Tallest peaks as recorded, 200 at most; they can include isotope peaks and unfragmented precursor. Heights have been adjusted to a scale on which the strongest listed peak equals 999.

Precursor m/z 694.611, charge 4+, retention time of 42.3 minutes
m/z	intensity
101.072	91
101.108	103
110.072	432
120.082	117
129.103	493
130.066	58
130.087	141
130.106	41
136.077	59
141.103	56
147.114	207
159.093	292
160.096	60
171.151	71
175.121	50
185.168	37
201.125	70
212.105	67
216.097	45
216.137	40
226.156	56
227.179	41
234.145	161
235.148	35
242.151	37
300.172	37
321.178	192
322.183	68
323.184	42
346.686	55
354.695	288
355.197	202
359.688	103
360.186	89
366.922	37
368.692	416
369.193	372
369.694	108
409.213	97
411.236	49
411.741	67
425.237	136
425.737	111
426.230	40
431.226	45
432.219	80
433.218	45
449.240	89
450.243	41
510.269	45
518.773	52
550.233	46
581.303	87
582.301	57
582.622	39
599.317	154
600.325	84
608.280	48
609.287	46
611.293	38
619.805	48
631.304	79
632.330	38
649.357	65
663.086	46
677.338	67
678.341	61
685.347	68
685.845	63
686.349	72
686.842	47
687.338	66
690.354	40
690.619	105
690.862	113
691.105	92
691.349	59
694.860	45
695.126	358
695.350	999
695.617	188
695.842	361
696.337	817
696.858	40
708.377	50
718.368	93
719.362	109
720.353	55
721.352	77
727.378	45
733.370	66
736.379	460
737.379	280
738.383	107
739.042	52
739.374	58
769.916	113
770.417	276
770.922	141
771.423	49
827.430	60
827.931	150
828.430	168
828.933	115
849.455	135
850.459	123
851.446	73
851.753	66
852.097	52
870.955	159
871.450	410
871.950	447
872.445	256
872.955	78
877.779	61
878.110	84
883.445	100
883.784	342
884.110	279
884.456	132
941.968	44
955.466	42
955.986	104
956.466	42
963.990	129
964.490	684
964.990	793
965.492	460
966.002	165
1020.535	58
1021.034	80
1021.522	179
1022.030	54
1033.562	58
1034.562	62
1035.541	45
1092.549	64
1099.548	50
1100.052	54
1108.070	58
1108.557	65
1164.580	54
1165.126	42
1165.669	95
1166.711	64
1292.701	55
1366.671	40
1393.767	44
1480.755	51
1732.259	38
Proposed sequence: KPNATSHIWSDFTTRPSSLSIQSSK
Probability correct: 99%
Formula: C121H191N35O40 | Share of listed intensity explained: 35% | Cleavages seen: 15 of 24 | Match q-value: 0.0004 | Source protein: Large ribosomal subunit protein mL38 (MRPL35, Q06678) | Neutral mass: 2774.415 Da | Stretches of unproven order: K1-P2, N3-A4, T5-S6, F12-R15, P16-S17, S18-L19, S20-I21
Assignments: 129.103 y1-H2O, 736.379 b7, 110.072 Imm-H, 368.692 b7++, 369.193 b7++ M+1, 159.093 Imm-W, 737.379 b7 M+1, 147.114 y1, 321.178 y3, 234.145 y2, 870.955 y16++, 599.317 b6, 130.087 y1-NH3, 425.237 b8++, 849.455 b8, 963.990 b17++, 850.459 b8 M+1, 120.082 Imm-F, 769.916 y14++, 425.737 b8++ M+1, 719.362 b7-NH3, 369.694 b7++ M+2, 738.383 b7 M+2, 101.108 a1, 359.688 b7-H2O++, 718.368 b7-H2O, 101.072 Imm-Q, 360.186 b7-NH3++, 449.240 y4, 581.303 b6-H2O, 600.325 b6 M+1, 1021.034 y18++ M+1, 322.183 y3 M+1, 649.357 y6, 1034.562 y10 M+1, 827.430 y15++, 160.096 Imm-W M+1, 1020.535 y18++, 1033.562 y10, 226.156 b2, 708.377 a7, 411.236 b4, 608.280 int. PNATSH, 431.226 y4-H2O, 1035.541 b9, 955.466 b17-NH3++, 450.243 y4 M+1, 130.106 y1-H2O M+1, 1366.671 b12-H2O, 690.354 parent-NH3++++, 216.137 y2-H2O, 632.330 y6-NH3, 235.148 y2 M+1

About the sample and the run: The sample was taken from Saccharomyces cerevisiae. Proteolytic enzyme: trypsin. The method of fragmentation was HCD.